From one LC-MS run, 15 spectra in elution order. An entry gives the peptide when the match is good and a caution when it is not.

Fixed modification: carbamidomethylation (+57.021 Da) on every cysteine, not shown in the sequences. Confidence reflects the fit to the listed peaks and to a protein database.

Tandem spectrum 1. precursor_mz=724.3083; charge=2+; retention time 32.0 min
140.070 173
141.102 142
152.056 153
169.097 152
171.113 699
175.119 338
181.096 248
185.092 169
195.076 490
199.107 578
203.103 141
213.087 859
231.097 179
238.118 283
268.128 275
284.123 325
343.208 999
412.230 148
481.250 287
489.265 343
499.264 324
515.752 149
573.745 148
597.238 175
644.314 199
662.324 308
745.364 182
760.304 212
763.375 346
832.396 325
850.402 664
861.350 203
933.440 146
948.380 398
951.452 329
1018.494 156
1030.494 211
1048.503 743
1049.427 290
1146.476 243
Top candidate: ETAPTSTYSS(ph)PAR, strong, 95%
Modifications: phosphorylation on S10
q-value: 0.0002
Fragment matches:
343.208 → y3
213.087 → b2-H2O
1048.503 → y10-H3PO4
171.113 → internal PT-CO
850.402 → y8-H3PO4
199.107 → internal PT
948.380 → y8
763.375 → y7-H3PO4
175.119 → y1
951.452 → y9-H3PO4
284.123 → b3-H2O
499.264 → y5-H3PO4
662.324 → y6-H3PO4
1049.427 → y9
181.096 → internal PT-H2O
1146.476 → y10
760.304 → y6
861.350 → y7
231.097 → b2
597.238 → y5
169.097 → internal AP
573.745 → y10(2+)
412.230 → y4-H3PO4
141.102 → internal AP-CO
203.103 → a2

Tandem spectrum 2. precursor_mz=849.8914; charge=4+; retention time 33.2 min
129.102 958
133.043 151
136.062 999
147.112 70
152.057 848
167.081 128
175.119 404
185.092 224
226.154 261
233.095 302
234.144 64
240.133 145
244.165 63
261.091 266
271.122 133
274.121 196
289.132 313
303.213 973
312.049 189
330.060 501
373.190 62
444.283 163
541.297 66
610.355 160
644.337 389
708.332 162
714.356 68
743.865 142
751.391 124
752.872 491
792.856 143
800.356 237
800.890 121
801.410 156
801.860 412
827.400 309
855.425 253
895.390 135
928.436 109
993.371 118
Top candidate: EMLCKPGVSSDGAEKPSVKEENVNS(ph)PEDKR, weak, 60% or none of these, weak, 40%
Fragment matches:
303.213 → y2
175.119 → y1
644.337 → y5
827.400 → y7-H3PO4
233.095 → a2
261.091 → b2
855.425 → y15-H3PO4(2+)
133.043 → C(cam) immonium
928.436 → b18-NH3(2+)
541.297 → internal PSVKE

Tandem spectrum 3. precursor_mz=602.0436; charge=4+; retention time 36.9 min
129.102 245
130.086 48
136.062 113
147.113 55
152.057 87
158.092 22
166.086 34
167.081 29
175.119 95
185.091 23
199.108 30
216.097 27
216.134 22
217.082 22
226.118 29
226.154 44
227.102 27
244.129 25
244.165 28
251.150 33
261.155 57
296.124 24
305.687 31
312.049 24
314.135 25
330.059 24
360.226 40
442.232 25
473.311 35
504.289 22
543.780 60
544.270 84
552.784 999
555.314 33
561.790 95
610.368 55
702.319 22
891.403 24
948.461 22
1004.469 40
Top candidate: KPSELNGEAS(ph)KSQEMVHLVNK, weak, 45% or KPSELNGEASKS(ph)QEMVHLVNK, weak, 45%
The doubt is over which residue is modified.
Fragment matches (best match):
129.102 → y1-H2O
261.155 → y2
147.113 → y1
610.368 → y5
130.086 → y1-NH3
226.154 → b2
360.226 → y3
473.311 → y4
555.314 → b5
305.687 → y5(2+)
442.232 → b4
244.129 → y2-NH3

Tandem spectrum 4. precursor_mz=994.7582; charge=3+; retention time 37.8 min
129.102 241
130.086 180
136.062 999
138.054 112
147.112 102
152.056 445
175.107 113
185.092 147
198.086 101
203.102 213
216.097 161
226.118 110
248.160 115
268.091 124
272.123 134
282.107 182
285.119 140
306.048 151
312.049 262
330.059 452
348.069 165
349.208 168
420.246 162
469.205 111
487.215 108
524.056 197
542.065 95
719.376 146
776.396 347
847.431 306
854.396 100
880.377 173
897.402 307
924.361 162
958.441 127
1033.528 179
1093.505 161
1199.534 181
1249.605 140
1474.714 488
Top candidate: TTSQS(ph)PDAQASCGHPQTDSVAGPAMATTK, moderate, 70% or TTS(ph)QSPDAQASCGHPQTDSVAGPAMATTK, very weak, 25%
The doubt is over which residue is modified.
Fragment matches (best match):
1474.714 → y15
776.396 → y8
847.431 → y9
129.102 → y1-H2O
203.102 → b2
1199.534 → y24(2+)
130.086 → y1-NH3
1033.528 → y11
349.208 → y3
420.246 → y4
216.097 → internal SQ
1093.505 → y22(2+)
185.092 → b2-H2O
719.376 → y7
1249.605 → y13
272.123 → b3-H2O
958.441 → y19(2+)
248.160 → y2
175.107 → y3(2+)
226.118 → internal PQ
487.215 → b5-H3PO4
147.112 → y1
198.086 → internal SQ-H2O

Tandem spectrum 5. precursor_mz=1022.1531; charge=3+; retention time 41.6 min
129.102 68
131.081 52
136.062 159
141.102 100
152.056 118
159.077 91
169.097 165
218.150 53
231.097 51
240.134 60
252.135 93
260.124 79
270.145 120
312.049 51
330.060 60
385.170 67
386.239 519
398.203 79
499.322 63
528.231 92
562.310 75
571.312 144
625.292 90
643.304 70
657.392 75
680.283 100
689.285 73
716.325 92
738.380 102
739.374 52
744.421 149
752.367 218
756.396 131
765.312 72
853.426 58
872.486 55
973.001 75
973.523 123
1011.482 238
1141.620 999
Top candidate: SATPATDGRAT(ph)PATEESTVPATQSSALPAAK, weak, 50% or SATPATDGRATPATEES(ph)TVPATQSSALPAAK, very weak, 15% or SATPAT(ph)DGRATPATEESTVPATQSSALPAAK, very weak, 10% or none of these, very weak, 25%
The doubt is over which residue is modified.
Fragment matches (best match):
1141.620 → y12
386.239 → y4
1011.482 → b11-H3PO4
169.097 → internal PA
744.421 → y8
571.312 → y12(2+)
973.523 → y10
270.145 → internal ATP
141.102 → internal PA-CO
252.135 → internal ATP-H2O
528.231 → internal PATEE
159.077 → b2
398.203 → internal PATQ
260.124 → b3
657.392 → y7
562.310 → y12-H2O(2+)
129.102 → y1-H2O
385.170 → internal PATD
499.322 → y5
240.134 → internal PAA
872.486 → y9
218.150 → y2
131.081 → a2
231.097 → internal TE

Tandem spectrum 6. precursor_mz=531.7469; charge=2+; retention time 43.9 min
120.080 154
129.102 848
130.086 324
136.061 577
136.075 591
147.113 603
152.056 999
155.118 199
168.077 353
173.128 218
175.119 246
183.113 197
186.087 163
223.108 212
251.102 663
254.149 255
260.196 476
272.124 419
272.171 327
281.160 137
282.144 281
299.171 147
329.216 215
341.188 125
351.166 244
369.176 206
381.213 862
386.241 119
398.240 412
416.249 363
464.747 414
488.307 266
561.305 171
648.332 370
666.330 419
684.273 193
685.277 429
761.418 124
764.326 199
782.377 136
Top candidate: QGLSYSS(ph)LK, strong, 85% or QGLSYS(ph)SLK, very weak, 15%
The doubt is over which residue is modified.
Modifications: phosphorylation on S7
Fragment matches (best match):
129.102 → y1-H2O
147.113 → y1
136.075 → Y immonium
260.196 → y2
416.249 → y4-H3PO4
168.077 → b2-H2O
130.086 → y1-NH3
282.144 → b3-NH3
329.216 → y3-H3PO4
369.176 → b4-NH3
764.326 → y6
186.087 → b2
299.171 → b3
281.160 → b3-H2O

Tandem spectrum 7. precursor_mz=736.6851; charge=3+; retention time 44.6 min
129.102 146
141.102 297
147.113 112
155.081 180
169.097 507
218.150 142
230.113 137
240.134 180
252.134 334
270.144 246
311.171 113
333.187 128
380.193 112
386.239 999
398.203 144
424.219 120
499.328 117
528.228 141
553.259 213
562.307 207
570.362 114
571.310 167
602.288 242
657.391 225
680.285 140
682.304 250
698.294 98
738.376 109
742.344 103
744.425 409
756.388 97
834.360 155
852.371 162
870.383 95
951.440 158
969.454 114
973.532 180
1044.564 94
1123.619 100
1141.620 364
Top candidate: AT(ph)PATEESTVPATQSSALPAAK, weak, 50% or ATPAT(ph)EESTVPATQSSALPAAK, very weak, 25% or ATPATEES(ph)TVPATQSSALPAAK, very weak, 15% or ATPATEEST(ph)VPATQSSALPAAK, very weak, 5%
The doubt is over which residue is modified.
Fragment matches (best match):
386.239 → y4
169.097 → internal PA
744.425 → y8
1141.620 → y12
252.134 → b3-H3PO4
141.102 → internal PA-CO
682.304 → b7-H3PO4
270.144 → internal PAT
657.391 → y7
553.259 → b6-H3PO4
562.307 → y12-H2O(2+)
240.134 → internal PAA
973.532 → y10
155.081 → b2-H3PO4
571.310 → y12(2+)
129.102 → y1-H2O
398.203 → internal PATQ
218.150 → y2
528.228 → internal PATEE
230.113 → internal TQ
424.219 → b5-H3PO4
499.328 → y5
969.454 → b10-H3PO4
570.362 → y6
147.113 → y1
1123.619 → y12-H2O
870.383 → b9-H3PO4
1044.564 → y11

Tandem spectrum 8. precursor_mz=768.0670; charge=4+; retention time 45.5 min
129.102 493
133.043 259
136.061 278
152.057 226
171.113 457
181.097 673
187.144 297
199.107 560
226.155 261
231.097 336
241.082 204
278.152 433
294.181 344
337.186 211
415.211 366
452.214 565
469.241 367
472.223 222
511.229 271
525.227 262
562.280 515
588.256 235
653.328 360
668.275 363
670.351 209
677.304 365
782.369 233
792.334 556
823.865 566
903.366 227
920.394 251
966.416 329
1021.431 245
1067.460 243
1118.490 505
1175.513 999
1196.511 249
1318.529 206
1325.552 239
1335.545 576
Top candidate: KPENPSES(ph)DTEEPTICGPTQDDFHMK, moderate, 80% or KPENPSESDT(ph)EEPTICGPTQDDFHMK, very weak, 15%
The doubt is over which residue is modified.
Fragment matches (best match):
1175.513 → y10
181.097 → internal PT-H2O
1335.545 → y11
823.865 → y14(2+)
452.214 → b4-NH3
199.107 → internal PT
792.334 → y6
562.280 → y4
1118.490 → y9
129.102 → y1-H2O
171.113 → internal PT-CO
278.152 → y2
469.241 → b4
415.211 → y3
677.304 → y5
668.275 → y11(2+)
653.328 → b6
231.097 → internal TE
966.416 → b9-H3PO4
511.229 → y8(2+)
525.227 → internal PENPS
226.155 → b2
133.043 → C(cam) immonium
920.394 → y7
1196.511 → b11-H3PO4
1021.431 → y8
1067.460 → b10-H3PO4
1325.552 → b12-H3PO4
588.256 → y10(2+)
782.369 → b7
903.366 → y7-NH3
472.223 → internal PTIC
337.186 → b3-H2O
1318.529 → y11-NH3

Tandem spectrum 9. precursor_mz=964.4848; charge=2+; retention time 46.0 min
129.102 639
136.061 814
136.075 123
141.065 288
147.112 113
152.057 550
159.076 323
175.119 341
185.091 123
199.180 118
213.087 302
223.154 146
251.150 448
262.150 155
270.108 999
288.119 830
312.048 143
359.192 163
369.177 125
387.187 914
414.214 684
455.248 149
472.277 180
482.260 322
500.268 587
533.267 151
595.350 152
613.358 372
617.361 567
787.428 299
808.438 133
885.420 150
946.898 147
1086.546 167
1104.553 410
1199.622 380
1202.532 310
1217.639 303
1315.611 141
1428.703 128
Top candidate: GTEVIIITTDTS(ph)PSGTKK, strong, 90% or GTEVIIITTDT(ph)SPSGTKK, very weak, 10%
The doubt is over which residue is modified.
Modifications: phosphorylation on S12
Fragment matches (best match):
270.108 → b3-H2O
387.187 → b4
288.119 → b3
129.102 → y1-H2O
500.268 → b5
617.361 → y6
1104.553 → y11-H3PO4
613.358 → b6
159.076 → b2
482.260 → b5-H2O
1202.532 → y11
1217.639 → y12-H3PO4
787.428 → y8-H3PO4
141.065 → b2-H2O
472.277 → a5
359.192 → a4
595.350 → b6-H2O
1315.611 → y12
1428.703 → y13
369.177 → b4-H2O
185.091 → internal PS
147.112 → y1

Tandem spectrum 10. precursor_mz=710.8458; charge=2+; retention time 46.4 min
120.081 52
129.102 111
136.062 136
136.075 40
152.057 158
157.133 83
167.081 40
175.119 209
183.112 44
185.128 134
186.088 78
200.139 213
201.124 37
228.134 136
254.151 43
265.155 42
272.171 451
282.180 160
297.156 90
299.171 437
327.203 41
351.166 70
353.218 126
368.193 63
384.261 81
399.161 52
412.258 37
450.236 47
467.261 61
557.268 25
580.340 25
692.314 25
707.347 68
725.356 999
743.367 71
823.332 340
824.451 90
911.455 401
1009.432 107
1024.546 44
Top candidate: LANISVPASES(ph)PR, strong, 90% or LANISVPAS(ph)ESPR, very weak, 5%
The doubt is over which residue is modified.
Modifications: phosphorylation on S11
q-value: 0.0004
Fragment matches (best match):
725.356 → y7-H3PO4
272.171 → y2
299.171 → b3
911.455 → y9-H3PO4
823.332 → y7
200.139 → internal NI-CO
175.119 → y1
228.134 → internal NI
185.128 → b2
1009.432 → y9
157.133 → a2
384.261 → a4
186.088 → internal AN
1024.546 → y10-H3PO4
183.112 → internal IS-H2O
201.124 → internal IS
412.258 → b4
557.268 → y5-H3PO4
580.340 → b6-H2O

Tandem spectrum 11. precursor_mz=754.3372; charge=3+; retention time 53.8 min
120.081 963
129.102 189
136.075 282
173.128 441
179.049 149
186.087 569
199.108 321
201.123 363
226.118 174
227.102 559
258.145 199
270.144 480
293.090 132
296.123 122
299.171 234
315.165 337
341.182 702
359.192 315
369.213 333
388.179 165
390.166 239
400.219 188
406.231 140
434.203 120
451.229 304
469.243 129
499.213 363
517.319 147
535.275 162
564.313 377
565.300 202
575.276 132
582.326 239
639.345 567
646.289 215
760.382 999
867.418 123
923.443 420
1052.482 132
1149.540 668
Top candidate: TVS(ph)VPSEGQFPEYPQEGTTK, moderate, 70% or TVSVPS(ph)EGQFPEYPQEGTTK, very weak, 25%
The doubt is over which residue is modified.
Fragment matches (best match):
760.382 → y7
120.081 → F immonium
1149.540 → y10
186.087 → internal GQ
227.102 → internal PE
270.144 → b3-H3PO4
173.128 → a2
923.443 → y8
499.213 → internal PSEGQ
201.123 → b2
369.213 → b4-H3PO4
199.108 → internal PE-CO
136.075 → Y immonium
390.166 → internal PEY
129.102 → y1-H2O
226.118 → internal PQ
535.275 → y5
406.231 → y4
1052.482 → y9
575.276 → y10(2+)
867.418 → b9-H3PO4

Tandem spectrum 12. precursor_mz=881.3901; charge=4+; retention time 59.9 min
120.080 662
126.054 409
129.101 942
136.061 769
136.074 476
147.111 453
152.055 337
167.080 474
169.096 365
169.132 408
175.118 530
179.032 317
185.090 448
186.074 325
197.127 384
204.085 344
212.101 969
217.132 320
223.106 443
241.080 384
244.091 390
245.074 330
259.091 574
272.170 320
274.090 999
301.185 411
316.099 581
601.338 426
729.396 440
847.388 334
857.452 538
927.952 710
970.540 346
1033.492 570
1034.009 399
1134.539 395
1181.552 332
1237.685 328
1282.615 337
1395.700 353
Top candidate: GDADTKDES(ph)EETVPNPFSQLTDQELEEYKK, weak, 40% or GDADT(ph)KDESEETVPNPFSQLTDQELEEYKK, very weak, 10% or GDADTKDESEET(ph)VPNPFSQLTDQELEEYKK, very weak, 5% or none of these, weak, 45%
The doubt is over which residue is modified.
Fragment matches (best match):
129.101 → y1-H2O
927.952 → y15(2+)
120.080 → F immonium
1033.492 → y17(2+)
136.074 → Y immonium
147.111 → y1
244.091 → b3
1395.700 → y11
1282.615 → y10
1181.552 → y9

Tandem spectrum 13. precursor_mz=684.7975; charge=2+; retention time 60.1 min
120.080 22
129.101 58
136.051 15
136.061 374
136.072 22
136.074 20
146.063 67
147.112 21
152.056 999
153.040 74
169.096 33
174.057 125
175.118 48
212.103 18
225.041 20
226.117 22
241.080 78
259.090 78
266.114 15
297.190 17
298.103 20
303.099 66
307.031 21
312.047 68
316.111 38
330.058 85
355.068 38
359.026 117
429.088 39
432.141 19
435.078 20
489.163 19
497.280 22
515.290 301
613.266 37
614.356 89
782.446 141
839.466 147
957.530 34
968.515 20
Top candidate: (ac)-MEEGPAVGTLS(ph)R, moderate, 70% or (ac)-MEEGPAVGT(ph)LSR, very weak, 25%
The doubt is over which residue is modified.
Fragment matches (best match):
515.290 → y5-H3PO4
839.466 → y9-H3PO4
782.446 → y8-H3PO4
174.057 → b1
614.356 → y6-H3PO4
146.063 → a1
303.099 → b2
175.118 → y1
316.111 → internal EEG
613.266 → y5
226.117 → internal GPA
968.515 → y10-H3PO4
298.103 → internal EEG-H2O
432.141 → b3
489.163 → b4

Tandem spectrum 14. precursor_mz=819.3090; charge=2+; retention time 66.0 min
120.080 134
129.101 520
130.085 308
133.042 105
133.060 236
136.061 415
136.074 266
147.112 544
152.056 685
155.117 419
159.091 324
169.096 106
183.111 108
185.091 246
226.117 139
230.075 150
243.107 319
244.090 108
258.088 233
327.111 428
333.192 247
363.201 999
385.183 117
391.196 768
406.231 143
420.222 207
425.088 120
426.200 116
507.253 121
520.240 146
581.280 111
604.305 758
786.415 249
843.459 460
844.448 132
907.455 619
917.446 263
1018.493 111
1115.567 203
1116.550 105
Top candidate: CPS(ph)PTMS(ph)LPSSWK, very strong, 98%
Modifications: phosphorylation on S3 and phosphorylation on S7
Fragment matches:
604.305 → y5
147.112 → y1
129.101 → y1-H2O
327.111 → b3-H3PO4
159.091 → W immonium
130.085 → y1-NH3
917.446 → y8-H3PO4
786.415 → y7-H3PO4
333.192 → y2
258.088 → b2
420.222 → y3
507.253 → y4
425.088 → b3
1018.493 → y9-H3PO4
133.042 → a1

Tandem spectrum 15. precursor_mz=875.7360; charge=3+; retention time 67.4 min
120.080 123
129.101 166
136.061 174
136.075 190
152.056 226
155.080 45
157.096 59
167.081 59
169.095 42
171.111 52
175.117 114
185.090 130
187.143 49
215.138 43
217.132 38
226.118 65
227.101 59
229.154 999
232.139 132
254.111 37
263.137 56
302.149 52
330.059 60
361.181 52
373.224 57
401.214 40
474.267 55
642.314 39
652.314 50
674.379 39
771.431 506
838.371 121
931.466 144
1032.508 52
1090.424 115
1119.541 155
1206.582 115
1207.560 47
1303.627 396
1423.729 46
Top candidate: DPSMS(ph)PLGAATLTPSSTCPSLIEGR, moderate, 80% or DPS(ph)MSPLGAATLTPSSTCPSLIEGR, very weak, 20%
The doubt is over which residue is modified.
Fragment matches (best match):
771.431 → y7
1303.627 → y12
1119.541 → y10
931.466 → y8
232.139 → y2
185.090 → a2
838.371 → b9-H3PO4
1206.582 → y11
1090.424 → b11-H2O
175.117 → y1
474.267 → y4
171.111 → internal LG
1032.508 → y9
361.181 → y3
652.314 → y12(2+)
187.143 → internal TL-CO
215.138 → internal TL
674.379 → y6

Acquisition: Sample origin: Mus musculus. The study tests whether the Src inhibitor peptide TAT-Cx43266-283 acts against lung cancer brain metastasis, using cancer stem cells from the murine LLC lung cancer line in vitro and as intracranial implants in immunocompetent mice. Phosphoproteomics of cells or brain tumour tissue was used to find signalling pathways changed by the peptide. Lysis in 8 M urea/HEPES with phosphatase inhibitors, reduction with DTT, alkylation with iodoacetamide, immobilized trypsin digestion, AssayMAP Bravo desalting and TiO2 phosphopeptide enrichment; LC-MS/MS on a Q Exactive. Conditions of this sample: extract: phosphopeptides (titanium dioxide enrichment). Digestion enzyme: trypsin. The mass spectrometer was Q Exactive.